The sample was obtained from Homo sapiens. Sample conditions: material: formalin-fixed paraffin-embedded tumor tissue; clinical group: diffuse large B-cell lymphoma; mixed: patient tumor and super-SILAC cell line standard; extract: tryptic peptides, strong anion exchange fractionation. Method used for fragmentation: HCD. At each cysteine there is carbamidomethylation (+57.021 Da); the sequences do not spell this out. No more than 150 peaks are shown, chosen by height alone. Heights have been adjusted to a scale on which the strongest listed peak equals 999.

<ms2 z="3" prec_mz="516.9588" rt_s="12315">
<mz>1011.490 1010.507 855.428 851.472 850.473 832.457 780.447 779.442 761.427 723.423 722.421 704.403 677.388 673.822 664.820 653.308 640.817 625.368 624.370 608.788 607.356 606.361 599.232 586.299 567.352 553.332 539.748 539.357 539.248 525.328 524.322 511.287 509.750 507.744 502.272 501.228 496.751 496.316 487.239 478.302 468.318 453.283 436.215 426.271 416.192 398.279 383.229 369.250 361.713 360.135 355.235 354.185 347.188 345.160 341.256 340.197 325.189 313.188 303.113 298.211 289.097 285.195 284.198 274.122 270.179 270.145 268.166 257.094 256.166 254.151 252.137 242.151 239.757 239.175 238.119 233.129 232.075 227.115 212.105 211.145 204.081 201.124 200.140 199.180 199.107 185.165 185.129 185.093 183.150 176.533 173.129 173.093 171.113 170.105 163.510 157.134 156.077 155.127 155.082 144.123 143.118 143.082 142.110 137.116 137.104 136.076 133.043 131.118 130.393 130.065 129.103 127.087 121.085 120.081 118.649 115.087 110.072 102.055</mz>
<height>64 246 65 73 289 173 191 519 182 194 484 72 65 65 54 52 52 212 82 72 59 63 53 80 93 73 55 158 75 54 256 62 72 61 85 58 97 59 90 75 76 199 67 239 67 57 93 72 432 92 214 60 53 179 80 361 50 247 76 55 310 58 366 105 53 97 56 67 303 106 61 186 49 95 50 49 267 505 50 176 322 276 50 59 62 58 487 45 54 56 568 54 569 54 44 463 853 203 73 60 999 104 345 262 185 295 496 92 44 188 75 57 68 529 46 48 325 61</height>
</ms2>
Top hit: GLIAAICAGPTALLAH (confidence 0.99)
Precursor mass error: +3.3 ppm | Backbone bonds with an ion: 14 of 15 | Protein: Parkinson disease protein 7 (PARK7, Q99497) | Location: 100-115 | Protein's organism: Homo sapiens | Neutral mass: 1547.855 Da
Assignments:
110.072  immonium H
115.087  int(AA-28)
127.087  int(GP-28)
133.043  immonium C(cam)
143.082  int(AA)
143.118  a2
144.123  a2+i
155.082  int(GP)
156.077  y1
157.134  int(IA-28)
171.113  b2
173.093  int(TA)
185.129  int(IA)
199.107  int(PT)
204.081  int(CA-28)
227.115  y2
232.075  int(CA)
256.166  int(IAA)
270.145  int(PTA)
274.122  int(IC)
284.198  b3
289.097  int(CAG)
298.211  int(LIA)
313.188  y6^2
340.197  y3
345.160  int(AIC)
355.235  b4
361.713  y7^2
369.250  int(LIAA)
383.229  int(PTAL)
398.279  a5
426.271  b5
453.283  y4
496.316  int(PTALL)
496.751  y10-18^2
511.287  precursor-17^3
524.322  y5
525.328  y5+i
539.357  b6
567.352  int(PTALLA)
607.356  y6-18
625.368  y6
704.403  y7-18
722.421  y7
723.423  y7+i
761.427  y8-18
779.442  y8
780.447  y8+i
850.473  y9
851.472  y9+i
1010.507  y10